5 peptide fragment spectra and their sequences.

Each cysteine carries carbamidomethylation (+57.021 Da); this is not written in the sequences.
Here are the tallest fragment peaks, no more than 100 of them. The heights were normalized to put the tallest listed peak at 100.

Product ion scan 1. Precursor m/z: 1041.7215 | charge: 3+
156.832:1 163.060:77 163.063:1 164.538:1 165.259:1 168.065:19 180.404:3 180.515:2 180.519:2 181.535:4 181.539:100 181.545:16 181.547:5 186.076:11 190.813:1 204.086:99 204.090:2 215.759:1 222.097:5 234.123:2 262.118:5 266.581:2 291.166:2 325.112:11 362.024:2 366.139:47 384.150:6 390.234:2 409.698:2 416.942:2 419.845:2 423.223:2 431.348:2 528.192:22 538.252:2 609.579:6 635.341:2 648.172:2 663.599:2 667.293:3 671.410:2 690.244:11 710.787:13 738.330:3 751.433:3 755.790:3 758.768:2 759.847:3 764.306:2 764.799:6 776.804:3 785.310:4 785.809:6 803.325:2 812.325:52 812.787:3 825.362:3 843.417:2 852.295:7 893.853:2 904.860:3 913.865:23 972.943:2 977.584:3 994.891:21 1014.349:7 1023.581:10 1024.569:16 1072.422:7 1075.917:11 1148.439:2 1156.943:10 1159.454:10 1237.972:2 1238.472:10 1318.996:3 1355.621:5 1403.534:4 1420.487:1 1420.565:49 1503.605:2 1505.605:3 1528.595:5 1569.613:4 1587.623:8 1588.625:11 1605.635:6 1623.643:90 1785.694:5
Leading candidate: N[Glycan:HexNAc2Hex8]FSSCSAEDFEK (confidence 90%)
Modified residues: an N-glycan of composition HexNAc2Hex8 on N1; Explained intensity: 54%; Species: Homo sapiens; Order not fixed by the main ion series: N1-F2, S4-C5, F10-K12
Explained peaks: {"ox HexNAc": 204.086, "Y1": 1623.643, "Y1++": 812.325, "Y0": 1420.565, "ox HexHexNAc": 366.139, "Y2++": 913.865, "ox Hex2HexNAc": 528.192, "Y3++": 994.891, "ox HexNAc-2H2O": 168.065, "Y0++": 710.787, "ox HexNAc-H2O": 186.076, "Y4++": 1075.917, "Y5++": 1156.943, "y10": 1159.454, "y9": 1072.422, "Y2+++": 609.579, "b2": 262.118, "y5": 667.293, "y7": 825.362, "y6": 738.330, "Y3+++": 663.599, "y3": 423.223, "y4": 538.252, "a2": 234.123}

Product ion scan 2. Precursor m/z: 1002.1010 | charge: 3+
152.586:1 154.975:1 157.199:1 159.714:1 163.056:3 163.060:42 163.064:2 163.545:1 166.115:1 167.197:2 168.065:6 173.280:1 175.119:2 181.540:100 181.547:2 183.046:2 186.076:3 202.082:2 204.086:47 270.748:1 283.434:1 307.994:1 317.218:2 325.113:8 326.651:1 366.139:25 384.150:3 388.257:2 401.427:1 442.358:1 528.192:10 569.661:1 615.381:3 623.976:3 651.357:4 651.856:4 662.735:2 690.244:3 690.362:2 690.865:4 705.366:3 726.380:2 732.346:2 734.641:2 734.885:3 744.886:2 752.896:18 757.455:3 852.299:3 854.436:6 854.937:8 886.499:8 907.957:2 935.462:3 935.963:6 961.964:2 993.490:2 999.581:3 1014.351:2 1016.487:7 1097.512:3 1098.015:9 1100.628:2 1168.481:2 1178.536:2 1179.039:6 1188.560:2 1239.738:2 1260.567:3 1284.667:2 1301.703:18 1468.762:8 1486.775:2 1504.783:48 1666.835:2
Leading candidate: N[Glycan:HexNAc2Hex8]STIEAANLAGLK (confidence 90%)
Modified residues: an N-glycan of composition HexNAc2Hex8 on N1; Explained intensity: 49%; Species: Homo sapiens; Order not fixed by the main ion series: N1-S2, N8-L9, G11-K13
Explained peaks: {"Y1": 1504.783, "ox HexNAc": 204.086, "ox HexHexNAc": 366.139, "Y0": 1301.703, "Y1++": 752.896, "ox Hex2HexNAc": 528.192, "Y2++ isotope": 854.937, "y9": 886.499, "Y4++": 1016.487, "Y3++ isotope": 935.963, "ox HexNAc-2H2O": 168.065, "Y2++": 854.436, "Y0++ isotope": 651.856, "Y0++": 651.357, "Y3++": 935.462, "Y3+++": 623.976, "ox HexNAc-H2O": 186.076, "y8": 757.455, "Y5++": 1097.512, "y10": 999.581, "y6": 615.381, "y11": 1100.628, "y3": 317.218, "b2": 202.082, "y4": 388.257}

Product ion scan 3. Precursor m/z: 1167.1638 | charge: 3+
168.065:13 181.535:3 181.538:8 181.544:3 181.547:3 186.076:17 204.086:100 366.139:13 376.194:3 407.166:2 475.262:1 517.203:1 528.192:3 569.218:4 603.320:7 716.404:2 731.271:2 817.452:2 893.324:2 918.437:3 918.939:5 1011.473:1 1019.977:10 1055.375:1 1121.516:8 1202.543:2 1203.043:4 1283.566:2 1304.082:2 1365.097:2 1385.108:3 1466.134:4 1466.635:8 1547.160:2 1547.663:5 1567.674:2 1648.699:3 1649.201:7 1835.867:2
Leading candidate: WTNDLGSN[Glycan:HexNAc5Hex4]MTIGAVNSR (confidence 90%)
Modified residues: an N-glycan of composition HexNAc5Hex4 on N8; Explained intensity: 75%; Species: Gallus gallus; Order not fixed by the main ion series: W1-D4, L5-M9, G12-A13, N15-R17
Explained peaks: {"ox HexNAc": 204.086, "ox HexNAc-H2O": 186.076, "ox HexHexNAc": 366.139, "ox HexNAc-2H2O": 168.065, "Y1++": 1019.977, "Y2++": 1121.516, "y6": 603.320, "Y0++ isotope": 918.939, "Y3++ isotope": 1203.043, "y3": 376.194, "ox Hex2HexNAc": 528.192, "Y0++": 918.437, "y8": 817.452, "Y0": 1835.867, "y7": 716.404, "Y4++": 1283.566, "Y3++": 1202.543, "b4": 517.203, "y4": 475.262}

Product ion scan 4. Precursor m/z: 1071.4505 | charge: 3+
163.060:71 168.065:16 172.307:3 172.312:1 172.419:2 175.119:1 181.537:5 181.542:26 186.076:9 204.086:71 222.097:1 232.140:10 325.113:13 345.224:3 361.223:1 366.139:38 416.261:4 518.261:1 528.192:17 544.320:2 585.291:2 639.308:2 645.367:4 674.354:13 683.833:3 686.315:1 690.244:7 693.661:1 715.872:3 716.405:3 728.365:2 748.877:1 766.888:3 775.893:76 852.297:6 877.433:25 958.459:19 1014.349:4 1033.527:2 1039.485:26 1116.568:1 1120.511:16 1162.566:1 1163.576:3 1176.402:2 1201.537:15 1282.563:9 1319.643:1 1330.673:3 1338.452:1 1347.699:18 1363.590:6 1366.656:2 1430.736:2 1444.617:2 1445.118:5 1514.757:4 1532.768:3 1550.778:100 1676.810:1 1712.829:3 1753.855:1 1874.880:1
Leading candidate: ALGFEN[Glycan:HexNAc2Hex9]ATQALGR (confidence 90%)
Modified residues: an N-glycan of composition HexNAc2Hex9 on N6; Explained intensity: 69%; Species: Homo sapiens; Order not fixed by the main ion series: A1-L2, G3-E5
Explained peaks: {"Y1": 1550.778, "Y1++": 775.893, "ox HexNAc": 204.086, "ox HexHexNAc": 366.139, "Y4++": 1039.485, "Y2++": 877.433, "Y3++": 958.459, "Y0": 1347.699, "ox Hex2HexNAc": 528.192, "ox HexNAc-2H2O": 168.065, "Y5++": 1120.511, "Y0++": 674.354, "y2": 232.140, "ox HexNAc-H2O": 186.076, "y6": 645.367, "y4": 416.261, "y3": 345.224, "y11": 1163.576, "y7": 716.405, "Y3+++": 639.308, "y5": 544.320, "Y2+++": 585.291, "Y2": 1753.855, "b5": 518.261, "b7-NH3": 686.315, "b11": 1116.568, "y1": 175.119}

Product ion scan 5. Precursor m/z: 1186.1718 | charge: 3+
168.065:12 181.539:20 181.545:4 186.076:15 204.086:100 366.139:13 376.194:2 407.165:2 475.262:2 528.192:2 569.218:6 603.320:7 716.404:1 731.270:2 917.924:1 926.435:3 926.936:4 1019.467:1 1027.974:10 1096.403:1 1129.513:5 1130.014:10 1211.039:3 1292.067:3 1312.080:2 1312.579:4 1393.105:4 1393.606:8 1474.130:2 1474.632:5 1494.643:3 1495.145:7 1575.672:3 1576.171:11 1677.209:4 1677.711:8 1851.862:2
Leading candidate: WTNDLGSN[Glycan:HexNAc6Hex3]M[Oxidation]TIGAVNSR (confidence 90%)
Modified residues: an N-glycan of composition HexNAc6Hex3 on N8 and oxidation on M9; Explained intensity: 64%; Species: Gallus gallus; Order not fixed by the main ion series: W1-T10, G12-A13, N15-R17
Explained peaks: {"ox HexNAc": 204.086, "ox HexNAc-H2O": 186.076, "ox HexHexNAc": 366.139, "ox HexNAc-2H2O": 168.065, "Y1++": 1027.974, "Y2++ isotope": 1130.014, "y6": 603.320, "Y2++": 1129.513, "Y0++ isotope": 926.936, "Y0++": 926.435, "y3": 376.194, "ox Hex2HexNAc": 528.192, "y4": 475.262, "Y0": 1851.862, "y7": 716.404}

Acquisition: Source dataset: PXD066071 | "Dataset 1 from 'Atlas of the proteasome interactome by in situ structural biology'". Source species: Homo sapiens. Proteins were digested with trypsin. Analysis was carried out on Orbitrap Eclipse.